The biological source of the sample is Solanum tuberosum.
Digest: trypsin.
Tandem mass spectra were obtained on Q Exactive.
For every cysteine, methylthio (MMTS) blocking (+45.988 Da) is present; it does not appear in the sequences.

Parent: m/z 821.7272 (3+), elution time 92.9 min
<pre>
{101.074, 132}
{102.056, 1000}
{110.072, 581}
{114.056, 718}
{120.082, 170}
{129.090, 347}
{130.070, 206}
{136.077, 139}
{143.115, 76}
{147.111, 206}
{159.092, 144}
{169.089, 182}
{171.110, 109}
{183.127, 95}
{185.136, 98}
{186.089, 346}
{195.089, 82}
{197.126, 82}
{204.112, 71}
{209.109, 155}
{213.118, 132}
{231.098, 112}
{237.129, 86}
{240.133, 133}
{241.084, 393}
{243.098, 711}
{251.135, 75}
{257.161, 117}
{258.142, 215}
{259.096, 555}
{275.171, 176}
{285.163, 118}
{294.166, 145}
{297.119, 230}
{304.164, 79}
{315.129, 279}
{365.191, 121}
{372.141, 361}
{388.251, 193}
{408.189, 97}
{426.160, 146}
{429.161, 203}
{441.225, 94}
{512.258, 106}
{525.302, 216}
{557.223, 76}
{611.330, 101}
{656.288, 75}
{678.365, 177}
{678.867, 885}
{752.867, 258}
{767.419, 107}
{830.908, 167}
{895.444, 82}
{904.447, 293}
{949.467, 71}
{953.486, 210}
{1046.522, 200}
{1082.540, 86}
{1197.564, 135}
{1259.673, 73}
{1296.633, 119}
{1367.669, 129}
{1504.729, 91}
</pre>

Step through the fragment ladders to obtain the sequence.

Precursor: m/z 821.7272; charge: 3+; neutral mass: 2462.160 Da.

The y ladder begins at 19.018 (water plus a proton) and is read from the C-terminus:
y1 147.111: +128.093 = K
y2 275.171: +128.060 = Q
y3 388.251: +113.080 = L/I
y 767.419: +379.168 = residues left unassigned
y 953.486: +186.067 = W
y 1082.540: +129.054 = E
y 1197.564: +115.024 = D
y 1296.633: +99.069 = V
y 1367.669: +71.036 = A
y 1504.729: +137.060 = H
Remaining mass between the last y ion and MH+: 958.44 = residues left unassigned

b series, reading in from the N-terminus, initial value a proton (1.007):
b1 114.056: +113.049 = A with the terminal +42.01
b2 243.098: +129.042 = E
b3 372.141: +129.043 = E
b4 429.161: +57.020 = G
b5 557.223: +128.062 = Q
b6 656.288: +99.065 = V

Given the precursor mass, the b ion at 656.288 and the y ion at 1504.729 break bonds that are 303.16 apart: possibly F + R (order not shown)

So far the sequence reads [Acetyl]-AEEGQV(303.16 Da)HAVDEW(379.168 Da)LQK, with masses in place of the unread parts. L = Leu or Ile.

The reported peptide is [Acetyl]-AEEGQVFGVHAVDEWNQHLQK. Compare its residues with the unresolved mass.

Gap 303.16 -> FGV (303.158)
Gap 379.168 -> NQH (379.160)
Its calculated mass is 2462.161 Da, and the precursor gives 2462.160.

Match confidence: confident, 99%
Ion assignments:
* 147.111 = y1
* 275.171 = y2
* 388.251 = y3
* 767.419 = y6
* 953.486 = y7
* 1082.540 = y8
* 1197.564 = y9
* 1296.633 = y10
* 1367.669 = y11
* 1504.729 = y12
* 752.867 = y12^2
* 830.908 = y14^2
* 904.447 = y15^2
* 1046.522 = y18^2
* 114.056 = b1
* 243.098 = b2
* 372.141 = b3
* 429.161 = b4
* 557.223 = b5
* 656.288 = b6
* 257.161 = y2-H2O
* 258.142 = y2-NH3
* 895.444 = y15-H2O^2
* 186.089 = internal GQ
* 297.119 = internal EGQ-H2O
* 304.164 = internal VFG
* 315.129 = internal EGQ
* 365.191 = internal GVHA
* 441.225 = internal FGVH
* 102.056 = E immonium
* 110.072 = H immonium
* 120.082 = F immonium
* 159.092 = W immonium